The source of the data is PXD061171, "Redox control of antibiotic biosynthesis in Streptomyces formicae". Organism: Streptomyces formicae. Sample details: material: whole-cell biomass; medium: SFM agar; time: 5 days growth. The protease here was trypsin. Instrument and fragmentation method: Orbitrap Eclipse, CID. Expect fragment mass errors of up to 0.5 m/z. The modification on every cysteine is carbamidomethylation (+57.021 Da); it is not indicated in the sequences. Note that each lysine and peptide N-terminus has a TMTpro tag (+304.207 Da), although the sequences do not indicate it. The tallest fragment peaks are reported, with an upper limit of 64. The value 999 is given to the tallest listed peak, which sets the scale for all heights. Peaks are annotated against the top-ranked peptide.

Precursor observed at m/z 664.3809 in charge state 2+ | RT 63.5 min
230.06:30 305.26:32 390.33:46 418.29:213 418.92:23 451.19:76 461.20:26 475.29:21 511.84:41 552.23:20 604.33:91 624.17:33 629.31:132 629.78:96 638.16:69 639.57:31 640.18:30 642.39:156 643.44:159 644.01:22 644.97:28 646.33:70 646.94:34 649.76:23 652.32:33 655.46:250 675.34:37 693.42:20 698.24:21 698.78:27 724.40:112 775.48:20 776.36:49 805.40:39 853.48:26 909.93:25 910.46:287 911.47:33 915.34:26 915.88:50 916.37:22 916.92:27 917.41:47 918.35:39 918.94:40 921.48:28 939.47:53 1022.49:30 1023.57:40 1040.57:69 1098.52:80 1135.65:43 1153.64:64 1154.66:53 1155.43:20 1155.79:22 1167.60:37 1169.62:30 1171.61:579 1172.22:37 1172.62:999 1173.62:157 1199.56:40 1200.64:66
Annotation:
m/z 552.23: y4
m/z 724.40: y6
m/z 853.48: y7
m/z 910.46: y8
m/z 418.29: b1
m/z 475.29: b2
m/z 604.33: b3
m/z 675.34: b4
m/z 776.36: b5
m/z 939.47: b6
m/z 1040.57: b7
m/z 1153.64: b8
m/z 921.48: b6-H2O
m/z 1022.49: b7-H2O
m/z 1135.65: b8-H2O
m/z 390.33: a1
m/z 655.46: p-H2O 2+
m/z 1154.66: b8 M+1
Suggested sequence: LGEATYTLR (99%)
Formula: C53[13C]7H99N13[15N]2O18
Matched intensity: 29%
Cleavages seen: 8 of 8
Protein match: Ig-like domain repeat protein (KY5_5117, A0A291QFC0)
Location: 470-478
Protein's organism: Streptomyces formicae
Order not shown by the fragments: none